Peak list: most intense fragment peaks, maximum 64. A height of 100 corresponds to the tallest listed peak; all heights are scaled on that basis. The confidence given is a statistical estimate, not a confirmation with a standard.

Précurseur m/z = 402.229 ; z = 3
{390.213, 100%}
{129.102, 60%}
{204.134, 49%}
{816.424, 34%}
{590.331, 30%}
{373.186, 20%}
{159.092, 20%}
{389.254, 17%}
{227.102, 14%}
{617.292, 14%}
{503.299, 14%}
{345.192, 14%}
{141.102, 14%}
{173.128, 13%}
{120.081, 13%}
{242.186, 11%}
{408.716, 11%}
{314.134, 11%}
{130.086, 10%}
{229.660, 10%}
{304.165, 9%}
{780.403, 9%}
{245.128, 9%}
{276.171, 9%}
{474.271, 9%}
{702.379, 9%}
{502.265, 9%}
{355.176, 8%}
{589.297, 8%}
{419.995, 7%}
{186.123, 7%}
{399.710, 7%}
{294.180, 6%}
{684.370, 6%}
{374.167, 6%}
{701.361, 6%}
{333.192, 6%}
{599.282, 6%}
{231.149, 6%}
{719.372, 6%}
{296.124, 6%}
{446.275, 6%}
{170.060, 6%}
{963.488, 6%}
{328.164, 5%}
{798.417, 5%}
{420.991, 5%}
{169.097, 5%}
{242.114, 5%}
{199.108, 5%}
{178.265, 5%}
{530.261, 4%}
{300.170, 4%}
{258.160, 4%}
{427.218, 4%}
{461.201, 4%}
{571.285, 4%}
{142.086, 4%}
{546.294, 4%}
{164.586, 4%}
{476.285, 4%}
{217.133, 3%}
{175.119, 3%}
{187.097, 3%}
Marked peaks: none made
Match: unidentified

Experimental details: Source organism: Saccharomyces cerevisiae. The digest was prepared with trypsin. The data come from Orbitrap Fusion Lumos.